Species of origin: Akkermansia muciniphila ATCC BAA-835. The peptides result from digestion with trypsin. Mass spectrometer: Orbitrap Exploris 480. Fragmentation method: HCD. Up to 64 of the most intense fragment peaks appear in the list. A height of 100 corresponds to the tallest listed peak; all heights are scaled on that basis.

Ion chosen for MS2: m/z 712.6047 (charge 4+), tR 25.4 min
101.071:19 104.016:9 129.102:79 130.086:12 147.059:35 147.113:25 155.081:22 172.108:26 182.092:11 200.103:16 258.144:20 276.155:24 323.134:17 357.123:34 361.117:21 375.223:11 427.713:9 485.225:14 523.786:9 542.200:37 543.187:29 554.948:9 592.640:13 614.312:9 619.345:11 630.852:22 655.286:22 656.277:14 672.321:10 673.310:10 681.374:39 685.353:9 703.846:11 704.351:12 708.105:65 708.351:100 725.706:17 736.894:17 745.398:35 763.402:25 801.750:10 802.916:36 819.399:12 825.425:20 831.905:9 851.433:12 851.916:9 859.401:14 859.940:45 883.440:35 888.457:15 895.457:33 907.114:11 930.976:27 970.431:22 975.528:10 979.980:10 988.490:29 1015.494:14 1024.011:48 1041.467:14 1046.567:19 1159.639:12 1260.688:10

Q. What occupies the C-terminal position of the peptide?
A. K, lysine.

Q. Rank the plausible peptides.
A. QAC(pam)ADLKADAANDQTTLAERAPFVEK
How sure: fairly confident
Next best: none close

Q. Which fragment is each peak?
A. 708.351: parent-17^4+ | 129.102: y1-18 | 708.105: parent-18^4+ | 1024.011: y19^2+ | 859.940: y15^2+ | 681.374: y12^2+ | 542.200: b5-18 | 802.916: y14^2+ | 883.440: y24^3+ | 745.398: y13^2+ | 357.123: b3-17 | 895.457: y16^2+ | 988.490: y18^2+ | 543.187: b5-17 | 930.976: y17^2+ | 172.108: a2 | 147.113: y1 | 763.402: y21^3+ | 276.155: y2 | 655.286: b6-18 | 970.431: b9-17 | 630.852: y11^2+ | 361.117: C(pam)AD internal | 825.425: y23^3+ | 258.144: y2-18 | 101.071: a1 | 1046.567: y9 | 725.706: y20^3+ | 736.894: y13-17^2+ | 200.103: b2 | 485.225: b9-18^2+ | 656.277: b6-17 | 1041.467: b10-17 | 1015.494: y19-17^2+ | 851.433: y15-17^2+ | 130.086: y1-17 | 1159.639: y10 | 619.345: y5 | 375.223: y3 | 182.092: b2-18 | 907.114: y25^3+ | 975.528: y8 | 801.750: y22^3+ | 1260.688: y11 | 979.980: y18-17^2+ | 427.713: b8-18^2+ | 523.786: y9^2+

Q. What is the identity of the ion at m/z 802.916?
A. mz=802.916; ion=y14^2+; description=the last 14 residues (DQTTLAERAPFVEK), charge 2+